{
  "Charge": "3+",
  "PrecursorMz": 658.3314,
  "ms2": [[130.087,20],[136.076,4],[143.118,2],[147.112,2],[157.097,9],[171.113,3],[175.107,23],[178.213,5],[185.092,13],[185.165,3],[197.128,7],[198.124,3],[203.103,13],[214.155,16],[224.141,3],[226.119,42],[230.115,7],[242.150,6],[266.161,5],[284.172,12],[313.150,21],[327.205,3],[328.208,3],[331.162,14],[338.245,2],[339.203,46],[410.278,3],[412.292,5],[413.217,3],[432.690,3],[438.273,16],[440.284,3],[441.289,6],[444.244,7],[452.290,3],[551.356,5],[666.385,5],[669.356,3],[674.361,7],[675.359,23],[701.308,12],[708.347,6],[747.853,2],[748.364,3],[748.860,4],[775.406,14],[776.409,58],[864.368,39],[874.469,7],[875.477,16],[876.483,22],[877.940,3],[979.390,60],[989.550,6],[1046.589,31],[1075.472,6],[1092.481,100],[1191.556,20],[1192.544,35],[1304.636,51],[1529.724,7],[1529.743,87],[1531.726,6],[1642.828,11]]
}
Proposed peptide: TTQLPQLVLDYC[+57.0215]QEHK
Confidence: 0.99
Mods: carbamidomethylation on C12
Formula: C86H137N23O28S
Calculated mass: 1971.9724 Da
Matched intensity: 69%
From protein: RNA helicase (LOC113493794, A0A7E5VHD5)
Organism: Trichoplusia ni
Observed mass: 1971.972 Da
Peak assignments:
130.087	y1-NH3
136.076	Y immonium
147.112	y1
175.107	a2
185.092	b2-H2O
198.124	int. PQ-CO
203.103	b2
214.155	int. QL-CO
226.119	int. PQ
230.115	int. TQ
242.150	int. QL
266.161	y2-H2O
284.172	y2
313.150	b3-H2O
331.162	b3
339.203	int. QLP
413.217	y3
432.690	y6 2+
438.273	int. PQLV
444.244	b4
452.290	int. LPQL
551.356	int. PQLVL
666.385	int. PQLVLD
669.356	b6
701.308	y5
708.347	y11-NH3 2+
864.368	y6
979.390	y7
1092.481	y8
1191.556	y9
1304.636	y10
1529.743	y12
1642.828	y13

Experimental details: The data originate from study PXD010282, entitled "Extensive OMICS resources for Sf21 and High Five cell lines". Species listed for the study: Spodoptera frugiperda and Trichoplusia ni. Experimental condition: strain: High Five; material: cells; extract: tryptic peptides, high pH reversed-phase prefractionated; method: MaxQuant Andromeda peak list, HCD FTMS. Proteins were proteolysed with trypsin. The peak lists were processed by MaxQuant, which moves fragments of known charge to their 1+ m/z.